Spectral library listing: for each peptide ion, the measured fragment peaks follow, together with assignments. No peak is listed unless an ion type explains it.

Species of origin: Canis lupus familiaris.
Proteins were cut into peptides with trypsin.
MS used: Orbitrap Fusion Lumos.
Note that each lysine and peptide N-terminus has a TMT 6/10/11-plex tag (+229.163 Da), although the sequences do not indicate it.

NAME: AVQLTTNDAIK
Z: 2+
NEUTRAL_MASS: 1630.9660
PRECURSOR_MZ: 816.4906
228.13 : 7 (internal VQ)
230.17 : 100 (cleaved tag)
273.21 : 17 (a(1))
301.21 : 58 (b(1))
372.28 : 19 (a(2))
376.28 : 72 (y(1))
400.28 : 40 (b(2))
489.36 : 18 (y(2))
500.34 : 12 (a(3))
528.34 : 63 (b(3))
560.40 : 46 (y(3))
613.43 : 9 (a(4))
641.42 : 36 (b(4))
675.43 : 11 (y(4))
742.47 : 20 (b(5))
789.47 : 10 (y(5))
843.52 : 6 (b(6))
890.52 : 19 (y(6))
991.57 : 21 (y(7))
1055.57 : 5 (b(8)-NH3)
1072.59 : 36 (b(8))
1104.66 : 19 (y(8))
1143.63 : 16 (b(9))
1215.69 : 8 (y(9)-NH3)
1232.72 : 16 (y(9))
1256.71 : 11 (b(10))
Confidence in the match: 99%

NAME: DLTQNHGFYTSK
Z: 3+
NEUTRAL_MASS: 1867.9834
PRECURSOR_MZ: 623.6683
110.07 : 85 (imm. H)
136.08 : 12 (imm. Y)
230.17 : 74 (cleaved tag)
345.20 : 37 (b(1))
376.28 : 50 (y(1))
458.28 : 39 (b(2))
463.31 : 47 (y(2))
489.75 : 21 (b(7)-NH3^2)
559.33 : 45 (b(3))
564.36 : 71 (y(3))
659.39 : 17 (a(4))
687.39 : 48 (b(4))
727.42 : 88 (y(4))
773.44 : 21 (a(5))
784.41 : 14 (b(5)-NH3)
801.43 : 100 (b(5))
874.49 : 45 (y(5))
931.51 : 63 (y(6))
938.49 : 27 (b(6))
995.51 : 66 (b(7))
Confidence in the match: 99%

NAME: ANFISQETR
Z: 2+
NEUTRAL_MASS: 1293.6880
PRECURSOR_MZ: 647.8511
158.09 : 7 (y(1)-NH3)
175.12 : 42 (y(1))
216.10 : 9 (internal SQ)
230.17 : 100 (cleaved tag)
259.14 : 13 (y(2)-NH3)
273.21 : 16 (a(1))
276.17 : 67 (y(2))
301.21 : 16 (b(1))
415.25 : 26 (b(2))
534.32 : 25 (a(3))
562.32 : 70 (b(3))
620.30 : 14 (y(5))
675.40 : 34 (b(4))
733.39 : 8 (y(6))
744.42 : 14 (b(5)-H2O)
762.43 : 26 (b(5))
872.48 : 8 (b(6)-H2O)
880.45 : 14 (y(7))
890.49 : 15 (b(6))
991.54 : 8 (a(7))
994.49 : 31 (y(8))
1002.51 : 8 (b(7)-NH3)
1019.53 : 32 (b(7))
Confidence in the match: 99%